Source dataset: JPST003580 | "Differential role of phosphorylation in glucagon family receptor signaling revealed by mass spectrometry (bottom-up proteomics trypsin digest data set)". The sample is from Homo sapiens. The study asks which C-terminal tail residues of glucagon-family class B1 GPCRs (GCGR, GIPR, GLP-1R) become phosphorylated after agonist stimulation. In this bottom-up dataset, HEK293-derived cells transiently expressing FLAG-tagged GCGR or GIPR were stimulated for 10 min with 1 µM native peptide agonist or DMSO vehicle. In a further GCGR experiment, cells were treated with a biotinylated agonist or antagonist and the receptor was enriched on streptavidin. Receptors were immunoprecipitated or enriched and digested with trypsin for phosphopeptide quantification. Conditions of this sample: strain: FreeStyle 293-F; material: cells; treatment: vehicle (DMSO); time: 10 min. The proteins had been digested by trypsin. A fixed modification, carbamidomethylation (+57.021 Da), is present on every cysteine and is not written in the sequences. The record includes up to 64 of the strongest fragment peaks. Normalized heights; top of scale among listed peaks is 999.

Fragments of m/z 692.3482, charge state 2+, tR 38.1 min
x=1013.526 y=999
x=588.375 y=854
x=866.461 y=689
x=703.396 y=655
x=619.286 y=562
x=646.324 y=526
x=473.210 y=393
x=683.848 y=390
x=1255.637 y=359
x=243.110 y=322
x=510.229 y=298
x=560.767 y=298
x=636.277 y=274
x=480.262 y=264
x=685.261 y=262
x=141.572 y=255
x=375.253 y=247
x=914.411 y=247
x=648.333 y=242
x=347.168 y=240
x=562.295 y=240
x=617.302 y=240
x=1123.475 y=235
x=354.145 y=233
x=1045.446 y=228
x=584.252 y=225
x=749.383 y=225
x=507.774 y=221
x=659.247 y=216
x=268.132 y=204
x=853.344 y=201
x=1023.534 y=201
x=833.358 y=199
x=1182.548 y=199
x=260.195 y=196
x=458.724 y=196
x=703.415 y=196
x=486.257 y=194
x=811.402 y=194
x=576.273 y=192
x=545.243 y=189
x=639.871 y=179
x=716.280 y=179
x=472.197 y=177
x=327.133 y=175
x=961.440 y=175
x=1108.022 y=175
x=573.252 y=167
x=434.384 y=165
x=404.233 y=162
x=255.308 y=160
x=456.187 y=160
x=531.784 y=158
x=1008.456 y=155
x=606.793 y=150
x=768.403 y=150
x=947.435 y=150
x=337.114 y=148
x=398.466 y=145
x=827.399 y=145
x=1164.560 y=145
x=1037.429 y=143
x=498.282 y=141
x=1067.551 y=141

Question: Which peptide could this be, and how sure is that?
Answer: QNQFYDTQVIK, almost certain

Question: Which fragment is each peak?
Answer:
243.110	b2
260.195	y2
354.145	b3-NH3
562.295	y9-H2O^2+
588.375	y5
683.848	prec-NH3^2+
703.396	y6
866.461	y7
1013.526	y8
1255.637	y10

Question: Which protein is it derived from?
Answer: Heterogeneous nuclear ribonucleoprotein U-like protein 1 (HNRNPUL1, Q9BUJ2), residues 107 to 117.

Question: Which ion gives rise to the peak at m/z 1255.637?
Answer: The peak at m/z 1255.637 is y10: the last 10 residues (NQFYDTQVIK), charge 1+.

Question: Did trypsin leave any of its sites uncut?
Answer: Missed cleavages: none.

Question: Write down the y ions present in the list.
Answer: y2, y5, y6, y7, y8 and y10.